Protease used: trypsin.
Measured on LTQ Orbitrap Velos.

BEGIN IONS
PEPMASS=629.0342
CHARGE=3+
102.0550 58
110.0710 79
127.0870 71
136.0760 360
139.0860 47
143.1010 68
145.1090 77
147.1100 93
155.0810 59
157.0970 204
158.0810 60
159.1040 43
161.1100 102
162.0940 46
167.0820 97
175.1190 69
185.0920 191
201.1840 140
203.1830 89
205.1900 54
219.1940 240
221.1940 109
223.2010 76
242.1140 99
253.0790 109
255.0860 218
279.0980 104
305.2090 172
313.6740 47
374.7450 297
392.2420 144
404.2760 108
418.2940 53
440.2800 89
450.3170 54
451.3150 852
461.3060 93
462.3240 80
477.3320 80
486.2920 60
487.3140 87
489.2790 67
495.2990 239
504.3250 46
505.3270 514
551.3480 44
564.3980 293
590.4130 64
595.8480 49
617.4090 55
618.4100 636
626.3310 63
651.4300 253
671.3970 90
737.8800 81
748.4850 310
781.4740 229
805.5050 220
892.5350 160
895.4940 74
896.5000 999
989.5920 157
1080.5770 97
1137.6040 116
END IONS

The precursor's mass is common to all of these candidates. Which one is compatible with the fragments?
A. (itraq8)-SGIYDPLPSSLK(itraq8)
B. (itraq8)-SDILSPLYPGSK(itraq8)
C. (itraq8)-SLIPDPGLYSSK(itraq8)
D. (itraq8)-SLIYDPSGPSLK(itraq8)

D = (itraq8)-SLIYDPSGPSLK(itraq8). Matches (b and y ions) = 4 for A, 2 for B, 4 for C and 16 for D.

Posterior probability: 99%
Peak assignments: 451.3150 y1 | 564.3980 y2 | 651.4300 y3 | 748.4850 y4 | 374.7450 y4^2 | 805.5050 y5 | 892.5350 y6 | 989.5920 y7 | 495.2990 y7^2 | 392.2420 b1 | 505.3270 b2 | 618.4100 b3 | 781.4740 b4 | 896.5000 b5 | 1080.5770 b7 | 1137.6040 b8 | 486.2920 y7-18^2 | 487.3140 b2-18 | 477.3320 a2 | 590.4130 a3 | 127.0870 int(GP-28) | 155.0810 int(GP) | 157.0970 int(PS-28) | 167.0820 int(PS-18) | 185.0920 int(PS) | 242.1140 int(PSG) | 279.0980 int(YD) | 136.0760 imm Y | 305.2090 cleaved tag